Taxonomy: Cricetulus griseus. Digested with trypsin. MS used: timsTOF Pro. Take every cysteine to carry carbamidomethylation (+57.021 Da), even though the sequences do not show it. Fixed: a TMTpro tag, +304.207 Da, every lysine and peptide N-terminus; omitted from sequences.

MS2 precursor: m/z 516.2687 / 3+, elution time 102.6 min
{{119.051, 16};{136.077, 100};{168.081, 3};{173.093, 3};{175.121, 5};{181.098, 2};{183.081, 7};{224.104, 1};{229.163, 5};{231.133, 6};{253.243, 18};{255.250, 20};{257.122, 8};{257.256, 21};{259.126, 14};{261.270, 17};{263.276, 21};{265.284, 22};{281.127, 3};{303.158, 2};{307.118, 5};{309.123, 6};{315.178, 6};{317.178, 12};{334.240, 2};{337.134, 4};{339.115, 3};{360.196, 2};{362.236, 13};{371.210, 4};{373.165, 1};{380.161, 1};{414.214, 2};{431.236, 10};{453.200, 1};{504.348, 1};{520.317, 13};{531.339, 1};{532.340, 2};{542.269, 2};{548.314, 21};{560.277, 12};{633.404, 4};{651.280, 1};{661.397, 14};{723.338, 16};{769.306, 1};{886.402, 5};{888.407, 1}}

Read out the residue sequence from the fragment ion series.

For the precursor at m/z 516.2687 in charge state 3+, the neutral mass is 1545.784 Da.

y series (read from the C-terminus; start 19.018, water plus a proton):
y1 175.121: +156.103 = R
y3 360.196: +185.075 = a mass that would fit A + N, or G + Q
y4 431.236: +71.040 = A
y5 560.277: +129.041 = E
y6 723.338: +163.061 = Y
y7 886.402: +163.064 = Y
Spacing between the final y ion and MH+: 660.39 = a gap, not read here

b ions: N-terminus first, starting mass one proton (1.007):
b1 362.236: +361.229 = G with the terminal +304.21
b2 548.314: +186.078 = W
b3 661.397: +113.083 = L/I

Together the steps give GWLYYEA<185.075>R, with each open stretch written as its mass. L is written for L/I.

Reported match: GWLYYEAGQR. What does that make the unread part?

185.075 Da is GQ, whose residues add up to 185.080.
Total: 1545.790 Da calculated, 1545.784 Da from the precursor.

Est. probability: 99%
Labelled peaks: 136.08 = imm. Y; 548.31 = b2; 723.34 = y6; 661.40 = b3; 520.32 = a2; 362.24 = b1; 560.28 = y5; 431.24 = y4; 257.12 = internal AGQ; 175.12 = y1; 886.40 = y7; 633.40 = a3; 542.27 = y5-H2O; 414.21 = y4-NH3; 360.20 = y3; 334.24 = a1